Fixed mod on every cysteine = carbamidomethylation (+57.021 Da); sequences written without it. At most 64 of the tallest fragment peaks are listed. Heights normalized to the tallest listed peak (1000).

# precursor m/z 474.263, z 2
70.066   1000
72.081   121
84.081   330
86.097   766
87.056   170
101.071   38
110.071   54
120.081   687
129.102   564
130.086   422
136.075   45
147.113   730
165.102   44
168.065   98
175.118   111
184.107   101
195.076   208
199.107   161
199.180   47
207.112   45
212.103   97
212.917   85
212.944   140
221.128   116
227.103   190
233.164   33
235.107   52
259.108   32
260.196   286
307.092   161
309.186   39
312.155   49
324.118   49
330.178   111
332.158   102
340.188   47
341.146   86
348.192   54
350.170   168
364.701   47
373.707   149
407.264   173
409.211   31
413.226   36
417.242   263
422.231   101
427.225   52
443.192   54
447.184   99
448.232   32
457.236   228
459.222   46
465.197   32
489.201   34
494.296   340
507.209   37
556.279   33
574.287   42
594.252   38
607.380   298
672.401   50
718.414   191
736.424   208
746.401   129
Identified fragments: y1 at 147.113; y2 at 260.196; y3 at 407.264; y4 at 494.296; y5 at 607.380; y6 at 736.424; y7²⁺ at 417.242; b2 at 212.103; b3 at 341.146; y1-H2O at 129.102; y1-NH3 at 130.086; y6-H2O at 718.414; b2-NH3 at 195.076; b3-NH3 at 324.118; a1 at 87.056; a2 at 184.107; int. PE-CO at 199.107; int. SF-CO at 207.112; int. PE at 227.103; int. SF at 235.107; int. LSF-H2O at 330.178; int. PEL at 340.188; int. LSF at 348.192; int. PELSF at 574.287; imm. P at 70.066; imm. K-NH3 at 84.081; imm. L/I at 86.097; imm. F at 120.081
Best candidate: NPELSFLK - 0.99
Modifications: none | Calculated mass: 946.5124 Da | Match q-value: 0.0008 | Order not fixed by the main ion series: none

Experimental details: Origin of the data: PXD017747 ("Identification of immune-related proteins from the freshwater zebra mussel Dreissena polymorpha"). Sampled organism(s): Dreissena polymorpha. Hemolymph centrifuged into hemocytes (Tri-reagent extraction) and plasma (acetone precipitation); short SDS-PAGE migration, single band, trypsin digestion; nanoLC C18 90 min gradient, Q Exactive HF data-dependent Top20, spectral counting. Proteins were digested with trypsin. For these measurements the instrument was Q Exactive HF.